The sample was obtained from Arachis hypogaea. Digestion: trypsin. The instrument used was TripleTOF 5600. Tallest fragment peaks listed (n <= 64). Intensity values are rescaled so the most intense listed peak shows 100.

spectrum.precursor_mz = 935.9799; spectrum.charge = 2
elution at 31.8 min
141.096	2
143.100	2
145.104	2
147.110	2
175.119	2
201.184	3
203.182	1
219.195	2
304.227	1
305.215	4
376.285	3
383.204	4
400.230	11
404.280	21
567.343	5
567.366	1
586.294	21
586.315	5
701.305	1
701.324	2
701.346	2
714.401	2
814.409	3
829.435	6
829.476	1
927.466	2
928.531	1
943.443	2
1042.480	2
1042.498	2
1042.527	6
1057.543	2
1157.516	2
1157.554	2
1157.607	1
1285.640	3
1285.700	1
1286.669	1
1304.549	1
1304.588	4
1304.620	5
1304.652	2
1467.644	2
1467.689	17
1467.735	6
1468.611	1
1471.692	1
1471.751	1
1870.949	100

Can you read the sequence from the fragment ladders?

The precursor ion at m/z 935.9799 carries charge 2+, so its neutral mass is 1869.945 Da.

y series, C-terminal residue first, counted from water plus a proton (19.018):
y1 175.119: +156.101 = R
y(n) 400.230: +225.111 = maybe P + Q; order not shown
y(n) 586.294: +186.064 = maybe W, or A + D, or E + G; order not shown
y(n) 701.324: +115.030 = D
y(n) 814.409: +113.085 = L/I
y(n) 943.443: +129.034 = E
y(n) 1042.527: +99.084 = V
y(n) 1157.554: +115.027 = D
y(n) 1304.620: +147.066 = F
y(n) 1467.689: +163.069 = Y
The gap from the last y ion to the whole peptide (MH+) is 403.26, which corresponds to V with the terminal +304.21

The b series is read from the N-terminus and starts from a proton (1.007):
b1 404.280: +403.273 = V with the terminal +304.21
b2 567.343: +163.063 = Y
b3 714.401: +147.058 = F
b4 829.435: +115.034 = D
b6 1057.543: +228.108 = maybe D + L/I, or E + V, or M + P; order not shown
b8 1285.640: +228.097 = maybe D + L/I, or E + V, or M + P, or N + N; order not shown

What the steps support is [iTRAQ8plex]-VYFDVELD[186.064][225.111]R; they leave the rest open. L = Leu or Ile.

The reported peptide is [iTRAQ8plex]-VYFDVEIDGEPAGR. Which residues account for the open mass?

186.064 Da is GE, whose residues add up to 186.064.
225.111 Da is PAG, whose residues add up to 225.111.
The peptide's calculated mass is 1869.942 Da.

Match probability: 99%
Ions assigned: 175.119 = y1, 305.215 = intact tag, 376.285 = a1, 383.204 = y4-NH3, 400.230 = y4, 404.280 = b1, 567.343 = b2, 586.294 = y6, 701.324 = y7, 714.401 = b3, 814.409 = y8, 829.435 = b4, 927.466 = parent-NH3++, 943.443 = y9, 1042.527 = y10, 1057.543 = b6, 1157.554 = y11, 1285.640 = b8, 1304.620 = y12, 1467.689 = y13, 1471.751 = b10, 1870.949 = parent